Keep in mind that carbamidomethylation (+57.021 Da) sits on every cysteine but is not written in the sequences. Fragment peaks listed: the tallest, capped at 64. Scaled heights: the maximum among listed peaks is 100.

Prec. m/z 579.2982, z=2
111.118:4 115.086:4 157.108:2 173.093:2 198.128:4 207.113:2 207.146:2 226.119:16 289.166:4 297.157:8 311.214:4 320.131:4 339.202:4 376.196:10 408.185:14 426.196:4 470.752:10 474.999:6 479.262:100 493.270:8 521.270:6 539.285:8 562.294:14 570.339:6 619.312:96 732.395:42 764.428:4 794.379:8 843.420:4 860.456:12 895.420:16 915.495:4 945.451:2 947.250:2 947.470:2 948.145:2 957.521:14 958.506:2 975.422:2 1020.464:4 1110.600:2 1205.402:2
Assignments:
- 157.108: y1-H2O
- 173.093: a2
- 226.119: internal PQ
- 289.166: y2
- 297.157: internal APQ
- 339.202: internal PQI
- 376.196: y3
- 408.185: b4-H2O
- 426.196: b4
- 470.752: y9-NH3++
- 479.262: y9++
- 521.270: b5-H2O
- 539.285: b5
- 562.294: y5
- 619.312: y6
- 732.395: y7
- 843.420: y8-NH3
- 860.456: y8
- 957.521: y9
Candidate: EAPQIGSVSNR (0.99)
Elemental formula: C47H80N16O18; Precursor mass error: -1.6 ppm; Taxon: Actinidia chinensis; Residues whose order the peaks leave open: E1-A2, S7-V8, N10-R11

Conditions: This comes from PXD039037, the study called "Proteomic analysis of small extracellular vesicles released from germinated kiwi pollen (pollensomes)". Source species: Actinidia chinensis. Experimental condition: material: extracellular vesicles from pollen; treatment: germinated pollen; medium: germination medium (10% sucrose, boric acid, calcium nitrate). The protease here was trypsin. Acquired on TripleTOF 6600.